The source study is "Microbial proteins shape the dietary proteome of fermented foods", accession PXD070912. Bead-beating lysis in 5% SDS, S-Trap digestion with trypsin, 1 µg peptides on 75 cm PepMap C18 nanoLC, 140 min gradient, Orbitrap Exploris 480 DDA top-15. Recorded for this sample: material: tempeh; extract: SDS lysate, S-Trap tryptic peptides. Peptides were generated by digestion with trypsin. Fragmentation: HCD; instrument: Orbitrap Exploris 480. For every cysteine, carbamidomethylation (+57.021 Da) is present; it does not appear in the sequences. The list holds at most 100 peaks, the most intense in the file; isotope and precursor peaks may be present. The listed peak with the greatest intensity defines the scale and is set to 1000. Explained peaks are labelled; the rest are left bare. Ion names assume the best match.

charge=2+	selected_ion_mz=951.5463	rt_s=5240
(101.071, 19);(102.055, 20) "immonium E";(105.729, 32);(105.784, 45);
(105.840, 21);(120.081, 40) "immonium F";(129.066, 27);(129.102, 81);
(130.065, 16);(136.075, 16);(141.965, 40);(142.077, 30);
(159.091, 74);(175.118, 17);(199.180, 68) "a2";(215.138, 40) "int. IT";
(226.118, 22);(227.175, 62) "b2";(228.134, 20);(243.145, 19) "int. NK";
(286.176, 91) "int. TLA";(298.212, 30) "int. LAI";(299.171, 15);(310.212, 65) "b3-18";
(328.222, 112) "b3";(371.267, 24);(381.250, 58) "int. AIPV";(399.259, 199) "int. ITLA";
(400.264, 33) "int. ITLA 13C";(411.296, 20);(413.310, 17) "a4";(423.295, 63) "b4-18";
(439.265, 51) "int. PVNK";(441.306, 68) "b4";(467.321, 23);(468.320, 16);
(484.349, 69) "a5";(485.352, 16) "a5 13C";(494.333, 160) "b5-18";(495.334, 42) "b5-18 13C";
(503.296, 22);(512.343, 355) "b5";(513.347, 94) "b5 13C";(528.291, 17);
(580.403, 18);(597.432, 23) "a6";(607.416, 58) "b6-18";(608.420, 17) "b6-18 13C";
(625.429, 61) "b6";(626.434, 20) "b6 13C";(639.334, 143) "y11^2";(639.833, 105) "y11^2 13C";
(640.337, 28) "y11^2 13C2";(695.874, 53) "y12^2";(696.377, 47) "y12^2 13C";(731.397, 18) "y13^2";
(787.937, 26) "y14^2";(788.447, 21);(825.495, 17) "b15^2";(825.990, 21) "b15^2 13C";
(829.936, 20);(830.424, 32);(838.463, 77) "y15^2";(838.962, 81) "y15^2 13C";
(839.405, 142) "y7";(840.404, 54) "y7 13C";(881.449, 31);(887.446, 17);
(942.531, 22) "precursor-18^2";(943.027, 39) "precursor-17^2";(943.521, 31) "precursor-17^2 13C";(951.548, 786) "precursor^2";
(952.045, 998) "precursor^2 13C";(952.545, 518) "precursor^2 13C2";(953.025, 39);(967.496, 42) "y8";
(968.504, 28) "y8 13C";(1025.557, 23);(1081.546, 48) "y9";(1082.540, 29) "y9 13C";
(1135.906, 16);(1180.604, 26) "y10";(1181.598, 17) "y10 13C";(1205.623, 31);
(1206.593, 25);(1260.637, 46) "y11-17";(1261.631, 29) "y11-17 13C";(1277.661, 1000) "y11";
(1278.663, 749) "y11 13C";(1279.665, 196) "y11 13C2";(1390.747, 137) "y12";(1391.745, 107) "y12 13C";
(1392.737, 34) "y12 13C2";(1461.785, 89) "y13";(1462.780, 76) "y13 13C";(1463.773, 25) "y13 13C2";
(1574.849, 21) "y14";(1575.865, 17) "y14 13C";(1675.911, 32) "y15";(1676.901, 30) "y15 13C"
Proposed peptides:
- LITLAIPVNKPGRFESF 99%
Molecular formula: C90H144N22O23 | Calculated monoisotopic mass: 1901.0775 Da | Neutral mass: 1901.078 Da | Peptide ends: one end was not made by the enzyme